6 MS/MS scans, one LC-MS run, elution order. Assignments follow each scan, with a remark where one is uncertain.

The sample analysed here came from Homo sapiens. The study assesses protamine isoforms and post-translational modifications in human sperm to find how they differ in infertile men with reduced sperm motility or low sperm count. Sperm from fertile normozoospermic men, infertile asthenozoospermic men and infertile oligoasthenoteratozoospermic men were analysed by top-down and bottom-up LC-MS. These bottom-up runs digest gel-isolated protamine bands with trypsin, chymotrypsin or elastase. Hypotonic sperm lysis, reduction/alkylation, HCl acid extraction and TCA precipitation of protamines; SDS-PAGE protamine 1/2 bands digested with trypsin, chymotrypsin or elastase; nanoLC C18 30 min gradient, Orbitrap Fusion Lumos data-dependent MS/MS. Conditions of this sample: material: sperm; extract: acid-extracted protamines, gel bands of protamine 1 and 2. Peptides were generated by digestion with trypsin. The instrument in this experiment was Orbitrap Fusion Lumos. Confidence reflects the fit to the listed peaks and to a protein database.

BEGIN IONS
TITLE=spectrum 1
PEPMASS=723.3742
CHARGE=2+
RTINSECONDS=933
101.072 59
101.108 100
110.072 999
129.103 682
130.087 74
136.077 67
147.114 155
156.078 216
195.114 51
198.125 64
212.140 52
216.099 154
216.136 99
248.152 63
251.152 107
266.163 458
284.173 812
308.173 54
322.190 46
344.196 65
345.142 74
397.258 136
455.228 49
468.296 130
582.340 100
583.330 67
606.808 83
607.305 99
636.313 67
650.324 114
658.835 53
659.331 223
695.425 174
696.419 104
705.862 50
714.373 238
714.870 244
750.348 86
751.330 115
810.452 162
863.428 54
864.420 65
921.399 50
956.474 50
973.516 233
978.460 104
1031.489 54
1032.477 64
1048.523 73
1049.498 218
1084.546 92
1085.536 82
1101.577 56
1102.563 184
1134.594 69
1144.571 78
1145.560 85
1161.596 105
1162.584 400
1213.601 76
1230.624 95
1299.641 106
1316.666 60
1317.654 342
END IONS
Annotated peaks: {"147.114": "y1+", "284.173": "y2+", "397.258": "y3+", "468.296": "y4+", "582.340": "y5+", "695.425": "y6+", "810.452": "y7+", "973.516": "y8+", "1102.563": "y9+", "1230.624": "y10+", "1317.654": "y11+", "659.331": "y11++", "216.136": "b2+", "344.196": "b3+", "751.330": "b6+", "864.420": "b7+", "978.460": "b8+", "1049.498": "b9+", "1162.584": "b10+", "1299.641": "b11+", "650.324": "b11++", "129.103": "y1-H2O+", "130.087": "y1-NH3+", "266.163": "y2-H2O+", "1084.546": "y9-H2O+", "1085.536": "y9-NH3+", "1213.601": "y10-NH3+", "606.808": "y10-H2O++", "607.305": "y10-NH3++", "198.125": "b2-H2O+", "455.228": "b4-H2O+", "1031.489": "b9-H2O+", "1032.477": "b9-NH3+", "1144.571": "b10-H2O+", "1145.560": "b10-NH3+", "101.108": "a1+", "1134.594": "a10+", "714.373": "precursor-H2O++", "714.870": "precursor-NH3++", "216.099": "SQ internal", "251.152": "LH internal", "322.190": "ALH internal", "345.142": "SQQ[Deamidated] internal", "101.072": "Imm-Q", "110.072": "Imm-H", "136.077": "Imm-Y"}
Interpretation: KSQQ[Deamidated]YDLNALHK (high, 98%)
Modified residues: deamidation on Q4 | Error: +1.9 ppm

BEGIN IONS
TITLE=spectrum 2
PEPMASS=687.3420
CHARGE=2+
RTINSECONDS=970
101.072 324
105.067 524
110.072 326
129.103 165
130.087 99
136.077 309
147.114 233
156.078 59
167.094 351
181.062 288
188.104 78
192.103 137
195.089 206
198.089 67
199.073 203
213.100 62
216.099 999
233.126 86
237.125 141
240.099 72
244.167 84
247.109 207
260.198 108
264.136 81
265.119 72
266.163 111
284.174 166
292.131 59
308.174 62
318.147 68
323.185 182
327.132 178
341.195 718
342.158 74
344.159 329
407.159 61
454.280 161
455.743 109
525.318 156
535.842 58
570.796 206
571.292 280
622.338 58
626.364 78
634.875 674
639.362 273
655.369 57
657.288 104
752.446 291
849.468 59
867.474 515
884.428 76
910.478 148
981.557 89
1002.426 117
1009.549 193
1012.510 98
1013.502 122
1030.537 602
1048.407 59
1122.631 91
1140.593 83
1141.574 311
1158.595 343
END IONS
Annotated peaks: {"147.114": "y1+", "341.195": "y2+", "454.280": "y3+", "525.318": "y4+", "639.362": "y5+", "752.446": "y6+", "867.474": "y7+", "1030.537": "y8+", "1158.595": "y9+", "216.099": "b2+", "344.159": "b3+", "129.103": "y1-H2O+", "130.087": "y1-NH3+", "323.185": "y2-H2O+", "622.338": "y5-NH3+", "849.468": "y7-H2O+", "1013.502": "y8-NH3+", "1140.593": "y9-H2O+", "1141.574": "y9-NH3+", "570.796": "y9-H2O++", "571.292": "y9-NH3++", "198.089": "b2-H2O+", "199.073": "b2-NH3+", "327.132": "b3-NH3+", "188.104": "a2+", "264.136": "QY-CO internal", "292.131": "QY internal", "308.174": "LH[Carbamidomethyl] internal", "407.159": "QYD internal", "101.072": "Imm-Q", "110.072": "Imm-H", "136.077": "Imm-Y"}
Interpretation: SQQYDLNALH[Carbamidomethyl]K (medium, 75%)

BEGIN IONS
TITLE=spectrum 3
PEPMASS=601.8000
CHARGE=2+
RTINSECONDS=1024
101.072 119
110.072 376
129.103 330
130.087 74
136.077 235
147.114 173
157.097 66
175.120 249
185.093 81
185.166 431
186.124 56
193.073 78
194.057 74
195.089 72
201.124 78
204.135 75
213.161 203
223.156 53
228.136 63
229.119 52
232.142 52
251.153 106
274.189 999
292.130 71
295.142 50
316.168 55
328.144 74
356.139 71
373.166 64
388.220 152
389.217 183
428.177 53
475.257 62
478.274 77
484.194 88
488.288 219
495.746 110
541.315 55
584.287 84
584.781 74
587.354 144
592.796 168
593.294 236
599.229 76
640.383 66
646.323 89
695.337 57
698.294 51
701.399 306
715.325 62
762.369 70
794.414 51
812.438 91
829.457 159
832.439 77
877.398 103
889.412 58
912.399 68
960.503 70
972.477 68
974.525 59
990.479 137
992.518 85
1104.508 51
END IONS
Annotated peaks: {"175.120": "y1+", "274.189": "y2+", "389.217": "y3+", "488.288": "y4+", "587.354": "y5+", "701.399": "y6+", "829.457": "y7+", "992.518": "y8+", "715.325": "b6+", "812.438": "y7-NH3+", "193.073": "b2-H2O+", "356.139": "b3-H2O+", "484.194": "b4-H2O+", "599.229": "b5-NH3+", "698.294": "b6-NH3+", "912.399": "b8-NH3+", "592.796": "precursor-H2O++", "593.294": "precursor-NH3++", "292.130": "YQ internal", "101.072": "Imm-Q", "110.072": "Imm-H", "136.077": "Imm-Y"}
Interpretation: GH[Oxidation]YQNVVDVR (medium, 75%)

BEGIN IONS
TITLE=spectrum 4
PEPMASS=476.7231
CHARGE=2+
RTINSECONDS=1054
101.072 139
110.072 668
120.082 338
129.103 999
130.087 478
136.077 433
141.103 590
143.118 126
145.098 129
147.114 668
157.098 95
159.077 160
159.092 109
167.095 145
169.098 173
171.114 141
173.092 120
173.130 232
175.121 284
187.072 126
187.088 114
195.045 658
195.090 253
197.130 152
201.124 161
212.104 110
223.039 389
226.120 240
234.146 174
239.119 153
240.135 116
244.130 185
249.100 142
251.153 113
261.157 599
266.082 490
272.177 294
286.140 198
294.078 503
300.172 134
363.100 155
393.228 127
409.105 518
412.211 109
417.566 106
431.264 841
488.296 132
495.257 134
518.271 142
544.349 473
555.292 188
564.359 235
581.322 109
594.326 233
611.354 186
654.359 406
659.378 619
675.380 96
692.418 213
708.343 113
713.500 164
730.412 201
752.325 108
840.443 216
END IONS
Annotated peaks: {"147.114": "y1+", "261.157": "y2+", "431.264": "y4+", "544.349": "y5+", "659.378": "y6+", "730.412": "y7+", "223.039": "b2+", "294.078": "b3+", "409.105": "b4+", "129.103": "y1-H2O+", "130.087": "y1-NH3+", "244.130": "y2-NH3+", "195.045": "a2+", "266.082": "a3+", "286.140": "DLG internal"}
Interpretation: C[Trioxidation]AADLGLNK (fairly high, 85%)
Modified residues: trioxidation on C1 | Error: -1.6 ppm | Protein match: Adenosine 5'-monophosphoramidase HINT1 (HINT1, P49773) | Position in protein: 84-92

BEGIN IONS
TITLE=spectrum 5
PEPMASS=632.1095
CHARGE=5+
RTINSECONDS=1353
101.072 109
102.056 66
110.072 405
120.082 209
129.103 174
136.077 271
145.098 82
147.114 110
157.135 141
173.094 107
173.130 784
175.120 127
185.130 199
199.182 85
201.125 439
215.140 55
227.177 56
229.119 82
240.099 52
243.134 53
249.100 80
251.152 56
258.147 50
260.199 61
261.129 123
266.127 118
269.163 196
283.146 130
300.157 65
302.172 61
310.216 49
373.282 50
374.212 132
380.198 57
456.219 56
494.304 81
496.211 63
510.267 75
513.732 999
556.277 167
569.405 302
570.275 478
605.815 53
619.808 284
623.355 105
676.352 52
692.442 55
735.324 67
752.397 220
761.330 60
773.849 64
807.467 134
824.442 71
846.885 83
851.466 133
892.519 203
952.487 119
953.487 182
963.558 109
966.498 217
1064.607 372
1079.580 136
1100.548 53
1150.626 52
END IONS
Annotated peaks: {"269.163": "y2+", "846.885": "y14++", "266.127": "b2+", "456.219": "b9++", "513.732": "b10++", "570.275": "b11++", "619.808": "b12++", "676.352": "b13++", "251.152": "y2-H2O+", "380.198": "y3-NH3+", "773.849": "y13-NH3++", "249.100": "b2-NH3+", "101.072": "Imm-Q", "102.056": "Imm-E", "110.072": "Imm-H"}
Interpretation: HQHGSHGGLDIVIIEQEDDSDRHLAQHL (fairly high, 90%)
Modified residues: none | Error: -0.7 ppm | Protein match: Semenogelin-1 (SEMG1, P04279) | Position in protein: 426-453

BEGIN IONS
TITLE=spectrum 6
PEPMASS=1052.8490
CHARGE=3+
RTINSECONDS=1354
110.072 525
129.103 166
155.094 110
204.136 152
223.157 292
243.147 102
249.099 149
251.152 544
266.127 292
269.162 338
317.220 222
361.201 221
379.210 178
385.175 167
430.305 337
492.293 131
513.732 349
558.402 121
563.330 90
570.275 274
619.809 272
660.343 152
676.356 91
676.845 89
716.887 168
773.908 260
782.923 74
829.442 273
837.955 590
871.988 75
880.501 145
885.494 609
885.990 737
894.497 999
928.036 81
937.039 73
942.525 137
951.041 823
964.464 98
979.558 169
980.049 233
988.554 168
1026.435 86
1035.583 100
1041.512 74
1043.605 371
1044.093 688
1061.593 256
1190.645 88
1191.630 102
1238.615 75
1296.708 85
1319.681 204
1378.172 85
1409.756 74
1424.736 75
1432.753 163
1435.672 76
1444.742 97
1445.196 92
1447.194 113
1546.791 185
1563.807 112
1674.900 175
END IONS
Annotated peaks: {"269.162": "y2+", "1435.672": "y12+", "266.127": "b2+", "513.732": "b10++", "570.275": "b11++", "1238.615": "b12+", "619.809": "b12++", "676.356": "b13++", "251.152": "y2-H2O+", "379.210": "y3-H2O+", "249.099": "b2-NH3+", "385.175": "b3-H2O+", "110.072": "Imm-H"}
Interpretation: HQHGSHGGLDIVIIEQEDDSDRHLAQHL (fairly high, 90%)
Modified residues: none | Error: +3.8 ppm | Protein match: Semenogelin-1 (SEMG1, P04279) | Position in protein: 426-453